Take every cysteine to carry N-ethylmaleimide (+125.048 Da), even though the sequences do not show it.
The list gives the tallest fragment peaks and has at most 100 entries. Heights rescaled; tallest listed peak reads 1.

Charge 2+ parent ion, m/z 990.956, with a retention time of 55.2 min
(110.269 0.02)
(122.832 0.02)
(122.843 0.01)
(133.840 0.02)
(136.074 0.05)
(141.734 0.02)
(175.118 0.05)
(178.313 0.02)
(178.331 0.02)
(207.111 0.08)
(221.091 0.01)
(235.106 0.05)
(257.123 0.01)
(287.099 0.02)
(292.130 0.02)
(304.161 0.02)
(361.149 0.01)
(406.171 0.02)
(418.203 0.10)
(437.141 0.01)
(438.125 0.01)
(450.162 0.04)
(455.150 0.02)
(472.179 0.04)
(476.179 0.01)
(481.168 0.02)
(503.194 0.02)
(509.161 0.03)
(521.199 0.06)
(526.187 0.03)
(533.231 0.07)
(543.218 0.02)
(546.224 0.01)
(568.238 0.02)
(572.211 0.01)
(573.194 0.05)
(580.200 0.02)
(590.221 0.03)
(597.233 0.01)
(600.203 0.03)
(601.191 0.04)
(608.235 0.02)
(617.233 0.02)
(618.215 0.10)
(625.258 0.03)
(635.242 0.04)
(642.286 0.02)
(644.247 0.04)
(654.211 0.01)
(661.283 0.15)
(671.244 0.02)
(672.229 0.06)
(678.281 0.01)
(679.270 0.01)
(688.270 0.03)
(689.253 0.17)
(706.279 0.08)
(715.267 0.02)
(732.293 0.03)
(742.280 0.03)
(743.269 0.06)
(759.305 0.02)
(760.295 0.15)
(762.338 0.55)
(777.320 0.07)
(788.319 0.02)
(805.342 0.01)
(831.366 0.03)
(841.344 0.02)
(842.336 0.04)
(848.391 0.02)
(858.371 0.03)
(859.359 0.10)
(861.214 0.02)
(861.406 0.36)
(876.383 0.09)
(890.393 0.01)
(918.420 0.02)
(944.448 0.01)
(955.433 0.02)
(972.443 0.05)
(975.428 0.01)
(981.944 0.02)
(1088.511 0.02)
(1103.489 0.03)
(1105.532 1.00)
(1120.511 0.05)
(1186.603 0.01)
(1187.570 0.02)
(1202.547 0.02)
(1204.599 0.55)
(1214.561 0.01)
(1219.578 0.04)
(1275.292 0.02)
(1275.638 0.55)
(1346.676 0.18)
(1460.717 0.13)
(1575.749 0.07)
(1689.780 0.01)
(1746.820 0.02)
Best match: AYGNDNAAVLMVTQDNER (99%)
Formula: C81H129N25O31S
Share of listed intensity explained: 83%
Cleavages seen: 16 of 17
Precursor neutral mass: 1979.897 Da
Order taken from the database: L10-M11
Fragment matches:
y1: 175.12
y2: 304.16
y3: 418.20
y4: 533.23
y5: 661.28
y6: 762.34
y7: 861.41
y9: 1105.53
y10: 1204.60
y11: 1275.64
y12: 1346.68
y13: 1460.72
y14: 1575.75
y15: 1689.78
y16: 1746.82
y17++: 955.43
b2: 235.11
b3: 292.13
b4: 406.17
b5: 521.20
b6: 635.24
b7: 706.28
b8: 777.32
b9: 876.38
b11: 1120.51
b12: 1219.58
y8-NH3: 975.43
y9-NH3: 1088.51
y10-H2O: 1186.60
y10-NH3: 1187.57
b5-H2O: 503.19
b6-H2O: 617.23
b6-NH3: 618.22
b7-H2O: 688.27
b7-NH3: 689.25
b8-H2O: 759.31
b8-NH3: 760.30
b9-H2O: 858.37
b9-NH3: 859.36
b10-NH3: 972.44
b11-NH3: 1103.49
b12-NH3: 1202.55
a2: 207.11
a7: 678.28
a9: 848.39
prec-H2O++: 981.94
int(YG): 221.09
int(NAA): 257.12
int(GND): 287.10
int(YGND): 450.16
Y immonium: 136.07

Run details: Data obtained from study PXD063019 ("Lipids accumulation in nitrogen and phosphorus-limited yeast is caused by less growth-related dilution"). The study's record names Yarrowia lipolytica and Rhodotorula toruloides. Sample conditions: strain: IFO0880; material: cells; method: label-free data-dependent acquisition, Orbitrap Fusion Lumos. Protein digestion was performed with trypsin. Acquired with HCD fragmentation.